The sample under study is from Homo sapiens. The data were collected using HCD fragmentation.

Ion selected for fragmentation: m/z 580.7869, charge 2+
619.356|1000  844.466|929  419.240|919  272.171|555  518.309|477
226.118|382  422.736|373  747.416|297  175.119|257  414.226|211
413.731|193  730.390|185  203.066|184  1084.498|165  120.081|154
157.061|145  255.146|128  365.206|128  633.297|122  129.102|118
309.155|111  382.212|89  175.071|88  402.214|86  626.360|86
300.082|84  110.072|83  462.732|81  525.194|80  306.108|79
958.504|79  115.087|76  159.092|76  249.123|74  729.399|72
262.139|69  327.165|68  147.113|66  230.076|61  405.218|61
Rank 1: SDNPQTVFPR (prob. 0.99)
Modifications: none
Calculated mass: 1159.5622 Da
Mass error: -2.5 ppm
Intensity explained: 84%
Source protein: StAR-related lipid transfer protein 7, mitochondrial (STARD7, Q9NQZ5)
Residues: 291-300
Order taken from the database: S1-D2
Annotated peaks:
619.356|1000(y5)  844.466|929(y7)  419.240|919(y3)  272.171|555(y2)  518.309|477(y4)
226.118|382(internal PQ)  422.736|373(y7++)  747.416|297(y6)  175.119|257(y1)  414.226|211(y7-NH3++)
413.731|193(y7-H2O++)  730.390|185(y6-NH3)  203.066|184(b2)  1084.498|165(unassigned)  120.081|154(imm F)
157.061|145(unassigned)  255.146|128(y2-NH3)  365.206|128(y6-H2O++)  633.297|122(unassigned)  129.102|118(unassigned)
309.155|111(internal PQT-H2O)  382.212|89(unassigned)  175.071|88(a2)  402.214|86(y3-NH3)  626.360|86(unassigned)
300.082|84(b3-NH3)  110.072|83(unassigned)  462.732|81(unassigned)  525.194|80(b5-NH3)  306.108|79(unassigned)
958.504|79(y8)  115.087|76(unassigned)  159.092|76(unassigned)  249.123|74(unassigned)  729.399|72(y6-H2O)
262.139|69(unassigned)  327.165|68(internal PQT)  147.113|66(unassigned)  230.076|61(internal DN)  405.218|61(unassigned)